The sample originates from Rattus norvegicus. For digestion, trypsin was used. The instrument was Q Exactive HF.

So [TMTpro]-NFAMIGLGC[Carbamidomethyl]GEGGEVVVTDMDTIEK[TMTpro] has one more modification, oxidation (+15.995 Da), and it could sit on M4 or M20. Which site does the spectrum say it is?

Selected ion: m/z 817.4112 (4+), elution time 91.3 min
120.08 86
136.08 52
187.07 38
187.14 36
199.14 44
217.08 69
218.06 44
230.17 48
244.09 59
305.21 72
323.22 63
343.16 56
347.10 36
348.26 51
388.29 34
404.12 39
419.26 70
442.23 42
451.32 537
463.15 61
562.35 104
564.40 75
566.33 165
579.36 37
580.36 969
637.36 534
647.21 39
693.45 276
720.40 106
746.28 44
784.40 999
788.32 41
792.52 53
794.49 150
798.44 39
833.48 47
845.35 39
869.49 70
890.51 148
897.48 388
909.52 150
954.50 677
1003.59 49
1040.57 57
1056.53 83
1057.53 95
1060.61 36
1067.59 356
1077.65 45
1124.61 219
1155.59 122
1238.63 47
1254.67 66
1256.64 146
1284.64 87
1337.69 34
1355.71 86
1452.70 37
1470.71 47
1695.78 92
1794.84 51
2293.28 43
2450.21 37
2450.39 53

The position is M4, as in [TMTpro]-NFAM[Oxidation]IGLGC[Carbamidomethyl]GEGGEVVVTDMDTIEK[TMTpro]. The observation of b(4) at 784.40, b(5) at 897.48 and b(6) at 954.50 is consistent with M4 and inconsistent with M20.

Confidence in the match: confident, 99%
Labelled peaks: y(1) 451.32, y(2) 580.36, y(3) 693.45, y(4) 794.49, y(5) 909.52, y(6) 1040.57, y(7) 1155.59, y(8) 1256.64, y(9) 1355.71, b(1) 419.26, b(2) 566.33, b(3) 637.36, b(4) 784.40, b(5) 897.48, b(6) 954.50, b(7) 1067.59, b(8) 1124.61, b(9) 1284.64, b(11) 1470.71, y(2)-H2O 562.35, y(8)-H2O 1238.63, y(9)-H2O 1337.69, b(4)-CH4SO 720.40, b(5)-CH4SO 833.48, b(6)-CH4SO 890.51, b(7)-CH4SO 1003.59, b(8)-CH4SO 1060.61, b(11)-H2O 1452.70, b(14)-H2O 1695.78, b(15)-H2O 1794.84, a(5) 869.49, internal GE 187.07, internal VV 199.14, internal TD 217.08, internal GC[Carbamidomethyl] 218.06, internal GEG 244.09, internal GGEV 343.16, internal C[Carbamidomethyl]GE 347.10, internal GC[Carbamidomethyl]GE 404.12, internal TDMD 463.15, immonium F 120.08, tag ion 305.21